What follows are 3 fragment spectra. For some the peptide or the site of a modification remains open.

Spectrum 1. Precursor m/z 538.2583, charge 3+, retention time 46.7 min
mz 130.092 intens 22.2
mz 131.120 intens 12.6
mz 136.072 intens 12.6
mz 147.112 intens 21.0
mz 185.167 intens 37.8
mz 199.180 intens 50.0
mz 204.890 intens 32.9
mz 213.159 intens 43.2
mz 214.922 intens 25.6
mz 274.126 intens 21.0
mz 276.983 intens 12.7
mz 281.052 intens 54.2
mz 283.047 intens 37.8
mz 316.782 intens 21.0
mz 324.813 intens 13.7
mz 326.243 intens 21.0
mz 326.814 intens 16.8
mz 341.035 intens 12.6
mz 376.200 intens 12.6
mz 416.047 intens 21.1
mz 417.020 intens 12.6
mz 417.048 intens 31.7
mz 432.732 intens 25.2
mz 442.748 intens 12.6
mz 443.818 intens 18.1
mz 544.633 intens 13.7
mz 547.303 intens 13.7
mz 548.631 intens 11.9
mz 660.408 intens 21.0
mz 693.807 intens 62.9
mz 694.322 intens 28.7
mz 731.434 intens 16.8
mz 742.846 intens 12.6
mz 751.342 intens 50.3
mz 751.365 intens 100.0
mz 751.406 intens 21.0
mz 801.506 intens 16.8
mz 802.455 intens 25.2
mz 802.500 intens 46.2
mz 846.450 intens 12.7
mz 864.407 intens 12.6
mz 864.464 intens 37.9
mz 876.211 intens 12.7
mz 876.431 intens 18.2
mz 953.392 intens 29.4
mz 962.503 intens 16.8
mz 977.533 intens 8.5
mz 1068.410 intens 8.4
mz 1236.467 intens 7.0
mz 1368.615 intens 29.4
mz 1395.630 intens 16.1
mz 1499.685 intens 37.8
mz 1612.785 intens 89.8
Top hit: LIDQSTQEIVETAK plus a calcium ion in place of two protons (+37.947 Da), site not determined, probability 0.35
Identified fragments:
mz,ion
147.112,y1
199.180,a2
547.303,y5
693.807,y12^2
953.392,b8
1368.615,y12-H2O
1395.630,b12
1499.685,y13

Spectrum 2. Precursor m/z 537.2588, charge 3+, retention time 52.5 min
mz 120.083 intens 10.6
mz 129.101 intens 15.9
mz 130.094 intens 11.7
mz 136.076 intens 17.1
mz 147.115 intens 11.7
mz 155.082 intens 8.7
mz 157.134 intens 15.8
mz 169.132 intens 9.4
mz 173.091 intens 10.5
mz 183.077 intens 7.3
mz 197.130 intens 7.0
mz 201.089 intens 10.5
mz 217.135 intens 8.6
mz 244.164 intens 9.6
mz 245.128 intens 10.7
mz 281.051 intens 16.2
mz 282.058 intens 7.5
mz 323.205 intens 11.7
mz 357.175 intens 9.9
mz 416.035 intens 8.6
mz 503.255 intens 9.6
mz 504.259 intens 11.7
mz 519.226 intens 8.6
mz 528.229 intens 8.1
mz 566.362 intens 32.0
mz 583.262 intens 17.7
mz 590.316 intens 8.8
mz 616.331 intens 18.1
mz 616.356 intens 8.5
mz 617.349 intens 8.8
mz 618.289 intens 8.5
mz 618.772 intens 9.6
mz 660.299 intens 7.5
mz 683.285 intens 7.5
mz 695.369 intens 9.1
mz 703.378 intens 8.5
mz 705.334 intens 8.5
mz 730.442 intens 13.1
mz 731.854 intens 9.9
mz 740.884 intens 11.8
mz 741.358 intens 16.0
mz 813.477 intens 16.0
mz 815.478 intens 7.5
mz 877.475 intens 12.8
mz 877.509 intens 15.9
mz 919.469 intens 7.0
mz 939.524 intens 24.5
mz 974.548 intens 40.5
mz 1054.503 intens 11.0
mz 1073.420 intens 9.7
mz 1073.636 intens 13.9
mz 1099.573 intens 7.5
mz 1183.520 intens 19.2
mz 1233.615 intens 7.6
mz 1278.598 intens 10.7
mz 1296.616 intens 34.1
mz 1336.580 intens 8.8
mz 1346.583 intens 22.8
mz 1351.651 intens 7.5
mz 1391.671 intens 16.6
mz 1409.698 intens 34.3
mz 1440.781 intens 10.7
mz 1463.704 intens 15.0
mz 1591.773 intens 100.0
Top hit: EALLESLQEGQQVK with a calcium ion in place of two protons (+37.947 Da); the site is not settled, probability 0.30
Identified fragments:
mz,ion
147.115,y1
173.091,a2
183.077,b2-H2O
201.089,b2
519.226,y9-NH3^2
583.262,y10-H2O^2
731.854,y13-H2O^2
740.884,y13^2
1054.503,y9
1183.520,y10
1278.598,y11-H2O
1296.616,y11
1346.583,b12-H2O
1391.671,y12-H2O
1409.698,y12
1463.704,y13-NH3

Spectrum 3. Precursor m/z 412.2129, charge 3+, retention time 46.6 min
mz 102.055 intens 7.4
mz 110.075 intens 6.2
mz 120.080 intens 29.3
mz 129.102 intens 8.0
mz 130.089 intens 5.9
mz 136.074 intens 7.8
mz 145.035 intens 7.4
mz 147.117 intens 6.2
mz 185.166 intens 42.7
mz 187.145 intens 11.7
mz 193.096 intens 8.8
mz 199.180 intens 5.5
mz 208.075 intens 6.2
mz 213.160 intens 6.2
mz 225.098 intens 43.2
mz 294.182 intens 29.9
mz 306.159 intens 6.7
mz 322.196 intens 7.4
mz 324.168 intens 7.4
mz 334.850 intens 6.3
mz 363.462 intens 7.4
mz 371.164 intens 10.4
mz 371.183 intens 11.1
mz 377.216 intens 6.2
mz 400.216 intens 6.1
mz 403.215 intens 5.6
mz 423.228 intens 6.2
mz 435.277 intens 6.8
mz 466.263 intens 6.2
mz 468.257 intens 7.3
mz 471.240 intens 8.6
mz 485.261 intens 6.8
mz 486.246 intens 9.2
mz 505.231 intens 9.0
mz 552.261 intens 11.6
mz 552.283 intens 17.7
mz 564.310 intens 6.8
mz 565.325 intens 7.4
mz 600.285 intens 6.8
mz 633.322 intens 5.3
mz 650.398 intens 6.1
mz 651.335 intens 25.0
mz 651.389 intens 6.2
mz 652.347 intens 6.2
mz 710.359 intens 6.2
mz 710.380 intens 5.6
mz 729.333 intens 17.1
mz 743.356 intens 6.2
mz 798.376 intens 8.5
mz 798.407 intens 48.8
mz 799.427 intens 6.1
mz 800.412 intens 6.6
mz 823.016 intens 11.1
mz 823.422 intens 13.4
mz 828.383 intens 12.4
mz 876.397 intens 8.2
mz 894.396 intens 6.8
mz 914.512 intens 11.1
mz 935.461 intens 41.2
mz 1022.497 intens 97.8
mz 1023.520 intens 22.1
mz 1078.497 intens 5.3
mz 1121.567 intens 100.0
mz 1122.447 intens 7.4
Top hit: unidentified

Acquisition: The sample was digested using trypsin. Spectra from Orbitrap Fusion.